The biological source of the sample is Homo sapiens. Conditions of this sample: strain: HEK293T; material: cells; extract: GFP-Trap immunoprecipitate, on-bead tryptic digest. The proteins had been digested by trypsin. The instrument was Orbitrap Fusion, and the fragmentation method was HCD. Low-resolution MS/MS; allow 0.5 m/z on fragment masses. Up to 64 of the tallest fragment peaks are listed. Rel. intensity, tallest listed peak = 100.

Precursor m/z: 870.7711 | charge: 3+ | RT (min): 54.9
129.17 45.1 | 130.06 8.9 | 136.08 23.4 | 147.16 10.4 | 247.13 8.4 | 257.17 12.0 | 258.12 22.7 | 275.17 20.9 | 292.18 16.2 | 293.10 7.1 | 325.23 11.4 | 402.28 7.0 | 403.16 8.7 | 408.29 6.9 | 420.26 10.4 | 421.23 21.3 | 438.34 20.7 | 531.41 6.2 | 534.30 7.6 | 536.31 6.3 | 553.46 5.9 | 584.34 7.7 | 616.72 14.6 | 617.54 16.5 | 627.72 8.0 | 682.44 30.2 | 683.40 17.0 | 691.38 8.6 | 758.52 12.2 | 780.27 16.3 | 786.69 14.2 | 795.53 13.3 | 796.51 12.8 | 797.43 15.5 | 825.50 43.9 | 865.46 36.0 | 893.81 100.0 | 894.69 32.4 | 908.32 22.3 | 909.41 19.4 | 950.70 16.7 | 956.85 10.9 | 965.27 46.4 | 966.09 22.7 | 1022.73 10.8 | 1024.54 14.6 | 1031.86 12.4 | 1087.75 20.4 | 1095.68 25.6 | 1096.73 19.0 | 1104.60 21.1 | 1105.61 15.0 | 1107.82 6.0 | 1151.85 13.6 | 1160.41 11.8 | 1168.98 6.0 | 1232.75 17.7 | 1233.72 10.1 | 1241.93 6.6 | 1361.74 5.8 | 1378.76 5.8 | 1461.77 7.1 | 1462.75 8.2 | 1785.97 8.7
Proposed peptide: KYQEYIPVQTGAHADLNPFYQK [secure, 99%]
Modified residues: none
Molecular formula: C121H176N30O35
Monoisotopic mass: 2609.2914 Da
Precursor mass error: +0.0 ppm
Intensity explained: 61%
Bond coverage: 15 of 21
Protein's organism: Homo sapiens
Measured neutral mass: 2609.291 Da
Peak annotations:
mz,ion
147.16,y1
438.34,y3
682.44,y5
1024.54,y8
1095.68,y9
1461.77,y13
795.53,y14++
1785.97,y16
893.81,y16++
1031.86,y18++
1160.41,y20++
1241.93,y21++
292.18,b2
420.26,b3
825.50,b6
1378.76,b12
758.52,b13++
908.32,b16++
965.27,b17++
1168.98,b20++
129.17,y1-H2O
257.17,y2-H2O
258.12,y2-NH3
421.23,y3-NH3
786.69,y14-H2O++
1022.73,y18-H2O++
402.28,b3-H2O
403.16,b3-NH3
531.41,b4-H2O
1361.74,b12-NH3
797.43,a6
136.08,immonium Y
683.40,y5 M+1
1096.73,y9 M+1